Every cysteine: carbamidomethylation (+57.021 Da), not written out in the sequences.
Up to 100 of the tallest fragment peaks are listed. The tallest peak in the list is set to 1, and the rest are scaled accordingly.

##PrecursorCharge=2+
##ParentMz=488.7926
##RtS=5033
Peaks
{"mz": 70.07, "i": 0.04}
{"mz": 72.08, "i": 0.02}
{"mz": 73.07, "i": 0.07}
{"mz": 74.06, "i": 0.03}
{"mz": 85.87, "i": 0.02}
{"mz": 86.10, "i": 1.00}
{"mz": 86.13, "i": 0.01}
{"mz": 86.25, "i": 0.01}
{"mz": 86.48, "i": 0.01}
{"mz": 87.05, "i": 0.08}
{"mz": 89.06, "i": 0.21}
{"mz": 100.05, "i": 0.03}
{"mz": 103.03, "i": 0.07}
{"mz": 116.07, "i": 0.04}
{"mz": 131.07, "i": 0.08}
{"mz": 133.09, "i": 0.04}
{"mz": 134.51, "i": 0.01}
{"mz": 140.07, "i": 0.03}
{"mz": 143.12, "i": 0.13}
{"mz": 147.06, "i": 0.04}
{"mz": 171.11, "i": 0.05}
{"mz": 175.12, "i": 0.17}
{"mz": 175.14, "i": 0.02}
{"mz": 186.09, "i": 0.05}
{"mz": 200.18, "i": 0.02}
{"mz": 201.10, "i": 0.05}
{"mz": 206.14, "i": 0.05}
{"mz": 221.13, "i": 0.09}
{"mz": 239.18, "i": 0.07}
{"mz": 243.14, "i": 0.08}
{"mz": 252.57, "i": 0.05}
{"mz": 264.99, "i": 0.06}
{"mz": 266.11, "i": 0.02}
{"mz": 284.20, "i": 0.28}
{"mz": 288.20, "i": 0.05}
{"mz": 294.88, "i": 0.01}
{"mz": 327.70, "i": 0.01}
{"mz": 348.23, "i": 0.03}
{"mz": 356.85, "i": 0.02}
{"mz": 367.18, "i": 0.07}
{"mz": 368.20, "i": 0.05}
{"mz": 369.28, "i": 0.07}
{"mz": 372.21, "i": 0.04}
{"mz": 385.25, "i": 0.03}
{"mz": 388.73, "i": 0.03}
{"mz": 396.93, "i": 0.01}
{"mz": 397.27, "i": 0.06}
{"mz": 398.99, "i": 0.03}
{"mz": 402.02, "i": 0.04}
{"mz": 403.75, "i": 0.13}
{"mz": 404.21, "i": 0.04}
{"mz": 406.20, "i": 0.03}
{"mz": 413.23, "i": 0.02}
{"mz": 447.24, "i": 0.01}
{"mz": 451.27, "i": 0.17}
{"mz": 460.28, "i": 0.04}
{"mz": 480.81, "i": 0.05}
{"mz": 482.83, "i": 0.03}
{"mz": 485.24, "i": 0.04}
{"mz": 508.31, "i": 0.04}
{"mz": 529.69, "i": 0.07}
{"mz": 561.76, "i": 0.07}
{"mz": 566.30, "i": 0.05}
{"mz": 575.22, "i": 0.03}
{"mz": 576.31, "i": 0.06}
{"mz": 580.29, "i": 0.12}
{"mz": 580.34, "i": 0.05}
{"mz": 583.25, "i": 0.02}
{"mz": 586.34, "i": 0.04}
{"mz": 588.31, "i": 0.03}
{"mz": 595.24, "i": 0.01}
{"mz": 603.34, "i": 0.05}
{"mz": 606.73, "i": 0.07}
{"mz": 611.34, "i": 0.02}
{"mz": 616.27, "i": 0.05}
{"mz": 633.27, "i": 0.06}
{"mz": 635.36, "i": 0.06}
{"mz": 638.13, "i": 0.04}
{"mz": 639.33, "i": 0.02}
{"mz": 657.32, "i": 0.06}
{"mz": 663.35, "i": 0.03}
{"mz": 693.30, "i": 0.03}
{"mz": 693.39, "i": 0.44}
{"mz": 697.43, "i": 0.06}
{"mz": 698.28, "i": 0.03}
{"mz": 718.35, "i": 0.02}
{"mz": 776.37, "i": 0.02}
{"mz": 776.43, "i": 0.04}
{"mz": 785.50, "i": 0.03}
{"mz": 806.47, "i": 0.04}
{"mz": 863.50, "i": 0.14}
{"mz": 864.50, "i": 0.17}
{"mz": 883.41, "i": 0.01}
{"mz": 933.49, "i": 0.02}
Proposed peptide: LGILEYLR (prob. 98%)
Theoretical neutral mass: 975.5753 Da
Mass error: -4.8 ppm
Intensity explained: 43%
Bond coverage: 6 of 7
From protein: 3-hydroxyacyl-CoA dehydrogenase (hbd3, I3RB66)
Location: 239-246
Order not shown by the fragments: L4-E5
Peak identities: imm(L/I) 86.10; a2+ 143.12; y1+ 175.12; LE internal 243.14; b3+ 284.20; y2+ 288.20; y6++ 403.75; LEY internal 406.20; y3+ 451.27; b5-H2O+ 508.31; y5+ 693.39; y6+ 806.47; y7+ 863.50

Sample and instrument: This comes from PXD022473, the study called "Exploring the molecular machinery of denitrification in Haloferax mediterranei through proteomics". Source organism: Haloferax mediterranei ATCC 33500. Sample conditions: strain: R-4 (ATCC 33500); material: membrane fraction (detergent micelles); genotype: wild type; treatment: anaerobic with 50 mM nitrate (denitrifying); time: 6 days anaerobic incubation; medium: 20% salt water with 0.5% yeast extract; extract: Triton X-100 solubilised membrane proteins; method: reversed-phase peptide LC, positive ESI QTOF, Auto MS/MS. Digestion protease: trypsin. The fragmentation method was CID.